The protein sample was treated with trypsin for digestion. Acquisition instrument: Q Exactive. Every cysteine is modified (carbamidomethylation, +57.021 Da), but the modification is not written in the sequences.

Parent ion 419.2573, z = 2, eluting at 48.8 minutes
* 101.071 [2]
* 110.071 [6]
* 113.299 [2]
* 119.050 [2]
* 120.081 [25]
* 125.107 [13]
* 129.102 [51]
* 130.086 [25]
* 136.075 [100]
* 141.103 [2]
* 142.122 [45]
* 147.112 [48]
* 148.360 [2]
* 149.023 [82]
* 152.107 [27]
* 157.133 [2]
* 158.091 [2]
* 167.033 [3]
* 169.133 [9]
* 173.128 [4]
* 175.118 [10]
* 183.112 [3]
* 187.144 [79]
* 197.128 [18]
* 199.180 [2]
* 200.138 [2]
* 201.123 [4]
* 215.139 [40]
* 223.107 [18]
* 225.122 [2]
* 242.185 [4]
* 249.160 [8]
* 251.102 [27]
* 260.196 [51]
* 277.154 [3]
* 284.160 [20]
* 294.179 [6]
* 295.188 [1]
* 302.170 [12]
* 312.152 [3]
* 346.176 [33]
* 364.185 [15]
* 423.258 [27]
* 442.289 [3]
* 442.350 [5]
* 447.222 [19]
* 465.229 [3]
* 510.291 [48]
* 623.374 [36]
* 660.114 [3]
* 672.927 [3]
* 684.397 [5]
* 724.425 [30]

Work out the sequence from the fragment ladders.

For precursor m/z 419.2573 and charge 2+: neutral mass 836.500 Da.

From the C-terminus, the y series, with water plus one proton (19.018) as its origin:
y1 147.112: +128.094 = K
y2 260.196: +113.084 = L/I
y3 423.258: +163.062 = Y
y4 510.291: +87.033 = S
y5 623.374: +113.083 = L/I
y6 724.425: +101.051 = T
What remains between the final y ion and the whole peptide (MH+)? 113.08 = L/I

The spectrum matches LTLSYLK, whose calculated mass is 836.501 Da. The mass differences alone cannot distinguish L from I.

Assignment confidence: near certain, 99%
Assignments:
| m/z | ion |
|---|---|
| 129.102 | y1-H2O |
| 130.086 | y1-NH3 |
| 136.075 | immonium Y |
| 147.112 | y1 |
| 173.128 | internal LS-CO |
| 183.112 | internal LS-H2O |
| 187.144 | a2 |
| 197.128 | b2-H2O |
| 201.123 | internal LS |
| 215.139 | b2 |
| 223.107 | internal SY-CO |
| 242.185 | y2-H2O |
| 249.160 | internal YL-CO |
| 251.102 | internal SY |
| 260.196 | y2 |
| 277.154 | internal YL |
| 284.160 | internal TLS-H2O |
| 302.170 | internal TLS |
| 346.176 | internal LSY-H2O |
| 364.185 | internal LSY |
| 423.258 | y3 |
| 510.291 | y4 |
| 623.374 | y5 |
| 724.425 | y6 |